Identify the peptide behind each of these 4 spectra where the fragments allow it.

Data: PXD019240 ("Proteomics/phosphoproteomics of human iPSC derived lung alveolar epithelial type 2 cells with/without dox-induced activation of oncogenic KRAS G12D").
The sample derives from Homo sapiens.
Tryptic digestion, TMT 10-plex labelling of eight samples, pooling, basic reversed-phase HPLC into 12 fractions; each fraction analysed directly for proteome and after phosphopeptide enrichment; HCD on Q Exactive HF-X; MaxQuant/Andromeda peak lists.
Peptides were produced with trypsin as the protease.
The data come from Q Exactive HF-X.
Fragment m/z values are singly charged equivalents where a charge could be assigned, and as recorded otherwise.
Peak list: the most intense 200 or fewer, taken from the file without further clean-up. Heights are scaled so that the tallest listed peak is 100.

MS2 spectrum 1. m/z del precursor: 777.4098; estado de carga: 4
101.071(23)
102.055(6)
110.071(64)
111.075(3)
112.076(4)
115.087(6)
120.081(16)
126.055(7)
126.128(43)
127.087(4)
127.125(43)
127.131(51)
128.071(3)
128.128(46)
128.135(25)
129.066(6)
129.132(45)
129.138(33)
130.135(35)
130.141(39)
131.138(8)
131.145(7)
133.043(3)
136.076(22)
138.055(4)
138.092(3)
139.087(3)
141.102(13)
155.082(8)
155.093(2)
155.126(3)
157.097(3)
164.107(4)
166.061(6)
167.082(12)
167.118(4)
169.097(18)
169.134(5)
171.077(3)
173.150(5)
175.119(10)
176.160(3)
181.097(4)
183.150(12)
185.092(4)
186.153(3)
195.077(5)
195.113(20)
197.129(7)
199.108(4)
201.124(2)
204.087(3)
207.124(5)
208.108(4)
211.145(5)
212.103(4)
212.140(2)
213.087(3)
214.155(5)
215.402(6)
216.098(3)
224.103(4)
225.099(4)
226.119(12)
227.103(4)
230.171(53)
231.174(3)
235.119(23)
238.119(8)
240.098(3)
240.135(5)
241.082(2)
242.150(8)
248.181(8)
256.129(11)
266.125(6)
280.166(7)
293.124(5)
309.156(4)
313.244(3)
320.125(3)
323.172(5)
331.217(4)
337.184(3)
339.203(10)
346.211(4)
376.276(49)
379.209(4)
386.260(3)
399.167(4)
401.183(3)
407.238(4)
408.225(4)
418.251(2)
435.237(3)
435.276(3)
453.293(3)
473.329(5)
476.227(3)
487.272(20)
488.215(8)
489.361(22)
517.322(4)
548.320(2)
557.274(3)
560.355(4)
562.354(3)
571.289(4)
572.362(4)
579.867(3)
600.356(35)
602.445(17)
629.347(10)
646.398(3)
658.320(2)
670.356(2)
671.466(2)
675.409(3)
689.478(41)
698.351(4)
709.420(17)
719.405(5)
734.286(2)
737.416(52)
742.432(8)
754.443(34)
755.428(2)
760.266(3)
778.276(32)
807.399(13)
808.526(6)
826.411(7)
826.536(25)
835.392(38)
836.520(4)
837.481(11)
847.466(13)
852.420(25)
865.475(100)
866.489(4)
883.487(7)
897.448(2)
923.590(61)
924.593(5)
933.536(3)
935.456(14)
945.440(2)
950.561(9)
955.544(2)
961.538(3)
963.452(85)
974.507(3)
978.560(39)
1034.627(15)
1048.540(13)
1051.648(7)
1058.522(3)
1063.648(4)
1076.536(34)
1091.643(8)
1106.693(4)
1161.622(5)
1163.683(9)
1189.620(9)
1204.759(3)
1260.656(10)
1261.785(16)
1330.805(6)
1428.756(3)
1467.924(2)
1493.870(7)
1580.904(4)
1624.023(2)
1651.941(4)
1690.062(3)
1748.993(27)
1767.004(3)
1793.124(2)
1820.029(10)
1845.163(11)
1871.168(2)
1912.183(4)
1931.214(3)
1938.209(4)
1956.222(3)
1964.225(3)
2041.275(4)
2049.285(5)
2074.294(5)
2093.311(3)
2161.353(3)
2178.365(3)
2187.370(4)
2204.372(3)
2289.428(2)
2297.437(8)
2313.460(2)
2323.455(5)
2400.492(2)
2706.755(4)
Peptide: (tmt)-TSS(ph)IHQLIAPASYS(ph)PIQPHSLIK(tmt)
Est. probability: 65%
Competing matches: (tmt)-TS(ph)SIHQLIAPASYS(ph)PIQPHSLIK(tmt), 30%
Annotation (top candidate): 865.475 b6-98 | 963.452 b6 | 110.071 immonium H | 923.590 y6 | 230.171 intact tag | 737.416 b5-98 | 127.131 tag reporter | 376.276 y1 | 128.128 tag reporter | 129.132 tag reporter | 126.128 tag reporter | 127.125 tag reporter | 689.478 y4 | 978.560 b7-98 | 130.141 tag reporter | 835.392 b5 | 600.356 b4-98 | 130.135 tag reporter | 1076.536 b7 | 129.138 tag reporter | 1748.993 y14-98 | 128.135 tag reporter | 826.536 y5 | 235.119 PH internal | 101.071 immonium Q | 136.076 immonium Y | 489.361 y2 | 487.272 b3-98 | 169.097 AP internal | 602.445 y3 | 1261.785 y9 | 1034.627 y7-17 | 935.456 a6 | 1048.540 a7 | 807.399 a5 | 141.102 AP-28 internal | 183.150 PI-28 internal | 226.119 QP internal | 256.129 PAS internal | 339.203 PIQ internal | 1260.656 b9 | 1820.029 y15-98 | 1189.620 b8 | 131.138 tag reporter | 1091.643 b8-98 | 242.150 QL internal | 238.119 PAS-18 internal | 131.145 tag reporter | 1051.648 y7 | 1493.870 y11-98 | 1330.805 y10-98 | 266.125 HQ internal | 808.526 y5-18 | 207.124 PH-28 internal | 1161.622 a8 | 240.135 APA internal | 214.155 QL-28 internal | 211.145 PI internal | 924.593 y6+i | 379.209 IHQ internal | 1651.941 y13-98 | 331.217 b1 | 517.322 y7-18(2+) | 1580.904 y12-98 | 225.099 HS internal | 453.293 y6-18(2+) | 231.174 intact tag+i | 1428.756 b11 | 111.075 immonium H+i | 1058.522 b7-18 | 435.237 PHSL internal | 945.440 b6-18 | 418.251 b2 | 671.466 y4-18 | 548.320 PHSLI internal | 670.356 b10-18(2+) | 201.124 SL internal

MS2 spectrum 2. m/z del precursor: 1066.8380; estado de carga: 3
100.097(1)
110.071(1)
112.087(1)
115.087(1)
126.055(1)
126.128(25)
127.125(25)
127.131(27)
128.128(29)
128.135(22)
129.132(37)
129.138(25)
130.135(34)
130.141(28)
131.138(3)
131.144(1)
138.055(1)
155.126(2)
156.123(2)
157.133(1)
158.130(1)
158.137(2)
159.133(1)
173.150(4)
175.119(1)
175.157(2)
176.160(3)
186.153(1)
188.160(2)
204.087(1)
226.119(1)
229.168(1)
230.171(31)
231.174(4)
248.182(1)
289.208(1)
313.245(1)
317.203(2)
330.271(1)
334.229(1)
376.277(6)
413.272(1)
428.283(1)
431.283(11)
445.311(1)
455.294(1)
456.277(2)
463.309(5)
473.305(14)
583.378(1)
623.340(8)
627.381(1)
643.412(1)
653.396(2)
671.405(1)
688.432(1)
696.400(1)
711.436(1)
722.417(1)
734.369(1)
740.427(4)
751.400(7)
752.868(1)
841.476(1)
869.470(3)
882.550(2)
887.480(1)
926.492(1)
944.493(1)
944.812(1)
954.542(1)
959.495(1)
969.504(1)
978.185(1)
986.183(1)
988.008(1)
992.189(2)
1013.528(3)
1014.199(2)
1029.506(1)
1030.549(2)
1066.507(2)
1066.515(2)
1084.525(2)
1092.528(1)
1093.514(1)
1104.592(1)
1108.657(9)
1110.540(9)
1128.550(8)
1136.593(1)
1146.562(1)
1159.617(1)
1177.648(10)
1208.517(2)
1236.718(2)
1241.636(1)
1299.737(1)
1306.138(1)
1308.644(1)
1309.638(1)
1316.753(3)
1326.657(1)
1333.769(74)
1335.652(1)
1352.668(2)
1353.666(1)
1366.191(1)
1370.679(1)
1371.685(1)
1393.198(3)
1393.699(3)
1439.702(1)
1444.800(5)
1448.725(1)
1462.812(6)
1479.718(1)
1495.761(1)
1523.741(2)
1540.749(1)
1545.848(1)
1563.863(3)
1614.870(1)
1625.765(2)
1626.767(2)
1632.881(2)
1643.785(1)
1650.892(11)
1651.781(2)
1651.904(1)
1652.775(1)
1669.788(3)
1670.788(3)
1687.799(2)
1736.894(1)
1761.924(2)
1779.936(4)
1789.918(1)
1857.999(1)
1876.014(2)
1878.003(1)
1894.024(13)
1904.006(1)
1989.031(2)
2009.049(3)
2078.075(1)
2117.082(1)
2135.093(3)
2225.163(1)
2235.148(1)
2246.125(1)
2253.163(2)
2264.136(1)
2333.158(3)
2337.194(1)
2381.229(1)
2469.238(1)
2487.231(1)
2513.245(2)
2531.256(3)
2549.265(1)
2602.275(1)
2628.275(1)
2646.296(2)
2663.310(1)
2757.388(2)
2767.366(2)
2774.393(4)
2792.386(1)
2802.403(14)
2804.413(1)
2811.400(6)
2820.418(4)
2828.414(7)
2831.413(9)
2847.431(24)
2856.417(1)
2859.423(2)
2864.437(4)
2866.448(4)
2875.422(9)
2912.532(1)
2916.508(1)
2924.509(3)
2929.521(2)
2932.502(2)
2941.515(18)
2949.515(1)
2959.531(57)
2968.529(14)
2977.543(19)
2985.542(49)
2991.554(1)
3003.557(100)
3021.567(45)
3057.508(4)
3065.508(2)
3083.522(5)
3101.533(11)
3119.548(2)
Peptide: (tmt)-SRPTS(ph)EGSDIES(ph)TEPQK(tmt)QC(cam)SK(tmt)
Est. probability: 65%
Competing matches: (tmt)-SRPTSEGS(ph)DIES(ph)TEPQK(tmt)QC(cam)SK(tmt), 15%; (tmt)-SRPTS(ph)EGS(ph)DIESTEPQK(tmt)QC(cam)SK(tmt), 5%; (tmt)-SRPTS(ph)EGSDIEST(ph)EPQK(tmt)QC(cam)SK(tmt), 5%
Annotation (top candidate): 1333.769 y7 | 129.132 tag reporter | 130.135 tag reporter | 230.171 intact tag | 128.128 tag reporter | 130.141 tag reporter | 127.131 tag reporter | 126.128 tag reporter | 129.138 tag reporter | 127.125 tag reporter | 128.135 tag reporter | 473.305 b2 | 1108.657 y5 | 1128.550 b9-98 | 623.340 y3 | 751.400 y4 | 1462.812 y8 | 376.277 y1 | 463.309 y2 | 1444.800 y8-18 | 740.427 b5-98 | 231.174 intact tag+i | 1563.863 y9 | 869.470 b6-98 | 1013.528 b8-98 | 1316.753 y7-17 | 131.138 tag reporter | 653.396 b4-18 | 1236.718 y6 | 1208.517 b9-18 | 1632.881 y10-98 | 317.203 b1 | 456.277 b2-17 | 1761.924 y11-98 | 131.144 tag reporter | 1370.679 b11-98 | 671.405 b4 | 734.369 y4-17 | 1371.685 b11-98+i | 1545.848 y9-18 | 643.412 a4 | 711.436 PQK(tmt)Q internal | 926.492 b7-98 | 583.378 PQK(tmt) internal | 445.311 a2 | 1241.636 b10-98 | 112.087 immonium R-17 | 289.208 a1 | 455.294 b2-18

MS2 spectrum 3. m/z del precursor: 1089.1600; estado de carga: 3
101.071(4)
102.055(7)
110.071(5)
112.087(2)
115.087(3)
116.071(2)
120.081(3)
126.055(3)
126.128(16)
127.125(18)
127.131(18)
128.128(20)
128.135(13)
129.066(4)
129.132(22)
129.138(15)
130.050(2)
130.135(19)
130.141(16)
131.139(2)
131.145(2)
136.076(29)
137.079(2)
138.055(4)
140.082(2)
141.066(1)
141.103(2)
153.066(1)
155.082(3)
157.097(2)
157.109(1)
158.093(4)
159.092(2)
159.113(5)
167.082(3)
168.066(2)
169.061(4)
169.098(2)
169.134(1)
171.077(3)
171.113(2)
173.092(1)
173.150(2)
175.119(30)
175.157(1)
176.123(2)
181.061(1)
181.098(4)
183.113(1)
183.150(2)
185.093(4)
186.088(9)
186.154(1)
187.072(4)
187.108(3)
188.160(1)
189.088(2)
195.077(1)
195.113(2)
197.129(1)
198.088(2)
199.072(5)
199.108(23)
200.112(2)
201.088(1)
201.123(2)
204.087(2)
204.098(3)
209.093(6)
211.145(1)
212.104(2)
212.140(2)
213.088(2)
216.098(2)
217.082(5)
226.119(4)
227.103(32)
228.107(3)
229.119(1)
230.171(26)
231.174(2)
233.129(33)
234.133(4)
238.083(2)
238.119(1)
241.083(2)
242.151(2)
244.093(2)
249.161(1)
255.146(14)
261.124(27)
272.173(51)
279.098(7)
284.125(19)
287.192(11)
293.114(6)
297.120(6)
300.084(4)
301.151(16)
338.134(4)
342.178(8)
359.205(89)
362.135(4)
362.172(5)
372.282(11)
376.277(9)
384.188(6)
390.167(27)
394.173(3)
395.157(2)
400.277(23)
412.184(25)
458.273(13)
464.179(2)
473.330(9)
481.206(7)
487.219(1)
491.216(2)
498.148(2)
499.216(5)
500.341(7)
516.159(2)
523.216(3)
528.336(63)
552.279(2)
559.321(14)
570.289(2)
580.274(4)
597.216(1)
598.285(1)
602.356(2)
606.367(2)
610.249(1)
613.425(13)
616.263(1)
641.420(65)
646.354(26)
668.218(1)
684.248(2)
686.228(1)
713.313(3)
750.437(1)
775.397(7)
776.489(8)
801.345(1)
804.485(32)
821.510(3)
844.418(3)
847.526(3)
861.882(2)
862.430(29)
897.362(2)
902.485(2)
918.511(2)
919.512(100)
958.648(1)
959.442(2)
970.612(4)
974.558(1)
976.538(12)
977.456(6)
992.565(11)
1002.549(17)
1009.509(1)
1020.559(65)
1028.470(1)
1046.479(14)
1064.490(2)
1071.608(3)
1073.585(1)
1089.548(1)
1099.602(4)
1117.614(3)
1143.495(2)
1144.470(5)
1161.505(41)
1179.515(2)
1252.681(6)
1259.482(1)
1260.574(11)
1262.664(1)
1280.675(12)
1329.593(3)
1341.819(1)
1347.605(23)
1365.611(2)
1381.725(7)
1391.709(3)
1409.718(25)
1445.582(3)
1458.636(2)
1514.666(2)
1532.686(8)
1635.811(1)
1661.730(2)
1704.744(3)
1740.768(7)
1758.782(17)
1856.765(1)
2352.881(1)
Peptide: (tmt)-GIQLYDTPYEPEGQSVDS(ph)DSESTVSPR
Est. probability: 99%
Annotation: 919.512 b6 | 359.205 y3 | 641.420 b4 | 1020.559 b7 | 528.336 b3 | 272.173 y2 | 1161.505 y11-98 | 233.129 PY-28 internal | 804.485 b5 | 227.103 EP internal | 175.119 y1 | 862.430 y8 | 136.076 immonium Y | 390.167 PYE internal | 261.124 PY internal | 230.171 intact tag | 646.354 y6 | 412.184 PEGQ internal | 1409.718 b10 | 400.277 b2 | 1347.605 y13-98 | 199.108 TP internal | 129.132 tag reporter | 128.128 tag reporter | 284.125 PEG internal | 130.135 tag reporter | 127.131 tag reporter | 127.125 tag reporter | 1758.782 y17-98 | 1002.549 b7-18 | 130.141 tag reporter | 126.128 tag reporter | 129.138 tag reporter | 255.146 y2-17 | 559.321 y5 | 1046.479 y10-98 | 128.135 tag reporter | 613.425 a4 | 458.273 y4 | 1280.675 b9 | 1260.574 y12-98 | 372.282 a2 | 992.565 a7 | 287.192 b1 | 186.088 GQ internal | 1532.686 y15-98 | 342.178 y3-17 | 776.489 a5 | 102.055 immonium E | 1381.725 a10 | 279.098 YD internal | 775.397 y7 | 500.341 a3 | 977.456 y9 | 293.114 YE internal | 209.093 EP-18 internal | 1252.681 a9 | 159.113 SV-28 internal | 217.082 DT internal | 362.172 TPY internal | 199.072 DT-18 internal | 499.216 PEGQS internal | 181.098 TP-18 internal | 169.061 EG-18 internal | 234.133 PY-28 internal+i | 101.071 immonium Q | 187.072 EG internal | 185.093 SP internal | 158.093 y1-17 | 1099.602 b8-18 | 1391.709 b10-18 | 167.082 SP-18 internal | 187.108 SV internal | 844.418 y8-18 | 171.077 ST-18 internal | 1445.582 y13 | 1117.614 b8 | 228.107 EP internal+i | 216.098 QS internal | 112.087 immonium R-17 | 231.174 intact tag+i | 491.216 TPYE internal | 157.097 SP-28 internal | 137.079 immonium Y+i | 198.088 QS-18 internal | 902.485 b6-17 | 169.098 SV-18 internal | 189.088 ST internal | 959.442 y9-18 | 171.113 TP-28 internal | 201.123 TV internal | 200.112 TP internal+i | 242.151 IQ internal | 1661.730 y16-98 | 131.145 tag reporter | 131.139 tag reporter | 176.123 y1+i | 598.285 PEGQSV internal | 1262.664 b9-18 | 1259.482 y11 | 1856.765 y17 | 487.219 PYEP internal | 1635.811 b12 | 157.109 y1-18 | 616.263 PYEPE internal | 183.113 TV-18 internal

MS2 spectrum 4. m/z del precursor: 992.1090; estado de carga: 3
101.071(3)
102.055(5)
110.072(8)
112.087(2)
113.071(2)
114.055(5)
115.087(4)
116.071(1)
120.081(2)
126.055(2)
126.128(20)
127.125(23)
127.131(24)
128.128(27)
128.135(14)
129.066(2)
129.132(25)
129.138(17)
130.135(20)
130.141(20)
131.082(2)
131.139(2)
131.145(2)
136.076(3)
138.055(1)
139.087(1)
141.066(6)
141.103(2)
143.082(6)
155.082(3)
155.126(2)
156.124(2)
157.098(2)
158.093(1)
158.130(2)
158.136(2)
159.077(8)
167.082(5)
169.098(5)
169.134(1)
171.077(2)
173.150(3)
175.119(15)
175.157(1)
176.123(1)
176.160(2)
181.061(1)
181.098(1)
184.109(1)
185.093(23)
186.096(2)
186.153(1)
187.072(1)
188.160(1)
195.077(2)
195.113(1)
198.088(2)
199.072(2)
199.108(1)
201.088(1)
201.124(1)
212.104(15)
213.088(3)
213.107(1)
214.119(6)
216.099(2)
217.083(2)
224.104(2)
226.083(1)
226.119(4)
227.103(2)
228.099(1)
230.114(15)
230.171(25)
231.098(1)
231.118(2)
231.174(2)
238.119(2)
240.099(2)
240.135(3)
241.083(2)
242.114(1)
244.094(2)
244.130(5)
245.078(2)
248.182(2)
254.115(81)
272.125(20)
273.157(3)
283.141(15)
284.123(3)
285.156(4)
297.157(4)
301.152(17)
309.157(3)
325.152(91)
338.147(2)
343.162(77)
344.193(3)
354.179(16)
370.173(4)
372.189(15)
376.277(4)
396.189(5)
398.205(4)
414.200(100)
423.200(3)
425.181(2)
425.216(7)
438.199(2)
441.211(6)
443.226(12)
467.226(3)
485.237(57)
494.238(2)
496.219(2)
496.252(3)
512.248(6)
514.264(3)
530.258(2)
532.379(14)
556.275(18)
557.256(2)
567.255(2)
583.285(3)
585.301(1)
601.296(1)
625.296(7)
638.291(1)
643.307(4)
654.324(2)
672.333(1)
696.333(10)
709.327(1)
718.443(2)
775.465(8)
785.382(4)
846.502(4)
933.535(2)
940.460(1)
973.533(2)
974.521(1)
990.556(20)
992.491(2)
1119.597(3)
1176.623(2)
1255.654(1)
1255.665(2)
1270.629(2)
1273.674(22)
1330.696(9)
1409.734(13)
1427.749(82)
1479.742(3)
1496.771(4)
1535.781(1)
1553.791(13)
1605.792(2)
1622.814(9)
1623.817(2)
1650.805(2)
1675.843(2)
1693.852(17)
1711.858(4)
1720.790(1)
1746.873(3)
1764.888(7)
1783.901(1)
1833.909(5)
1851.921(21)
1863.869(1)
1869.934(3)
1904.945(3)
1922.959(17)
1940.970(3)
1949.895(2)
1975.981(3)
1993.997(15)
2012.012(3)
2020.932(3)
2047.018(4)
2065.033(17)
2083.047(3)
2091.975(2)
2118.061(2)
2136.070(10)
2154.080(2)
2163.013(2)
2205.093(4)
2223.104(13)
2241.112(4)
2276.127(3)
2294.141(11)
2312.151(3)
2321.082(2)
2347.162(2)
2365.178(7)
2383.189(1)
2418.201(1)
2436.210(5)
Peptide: (ac)-AASAAAASAAAAS(ph)AASGS(ph)PGPGEGSAGGEK(tmt)R
Est. probability: 70%
Competing matches: (ac)-AASAAAASAAAASAAS(ph)GS(ph)PGPGEGSAGGEK(tmt)R, 20%; (ac)-AASAAAAS(ph)AAAASAASGS(ph)PGPGEGSAGGEK(tmt)R, 5%
Annotation (top candidate): 414.200 b5 | 325.152 b4-18 | 1427.749 y13 | 254.115 b3-18 | 343.162 b4 | 485.237 b6 | 128.128 tag reporter | 129.132 tag reporter | 230.171 intact tag | 127.131 tag reporter | 185.093 b2 | 127.125 tag reporter | 1273.674 y11 | 130.135 tag reporter | 126.128 tag reporter | 272.125 b3 | 130.141 tag reporter | 556.275 b7 | 129.138 tag reporter | 301.152 ASAA internal | 212.104 GPG internal | 175.119 y1 | 230.114 ASA internal | 128.135 tag reporter | 532.379 y2 | 1409.734 y13-18 | 1553.791 y15-98 | 696.333 b9-18 | 1330.696 y12 | 159.077 AS internal | 775.465 y5 | 625.296 b8-18 | 214.119 AAA internal | 141.066 AS-18 internal | 143.082 AA internal | 114.055 b1 | 396.189 b5-18 | 244.130 a3 | 167.082 b2-18 | 102.055 immonium E | 785.382 b10 | 846.502 y6 | 1496.771 y14-98 | 285.156 AAAA internal | 1711.858 y17-98 | 115.087 AA-28 internal | 643.307 b8 | 155.082 PG internal | 309.157 PGPG internal | 2020.932 y20-98 | 101.071 AG-28 internal | 284.123 PGE internal | 467.226 b6-18 | 1119.597 y9 | 2091.975 y21-98 | 2321.082 y24-98 | 112.087 immonium R-17 | 438.199 PGPGE internal | 131.139 tag reporter | 1949.895 y19-98 | 131.082 AS-28 internal | 933.535 y7 | 2163.013 y22-98 | 231.174 intact tag+i | 718.443 y4 | 131.145 tag reporter | 1255.665 y11-18 | 129.066 AG internal | 186.096 b2+i | 216.099 ASG internal | 244.094 GEG internal | 157.098 a2 | 1176.623 y10 | 231.118 ASA internal+i | 973.533 y8-17 | 198.088 ASG-18 internal | 1720.790 y16-18 | 187.072 GE internal | 158.093 y1-17 | 213.107 GPG internal+i | 176.123 y1+i | 226.083 GEG-18 internal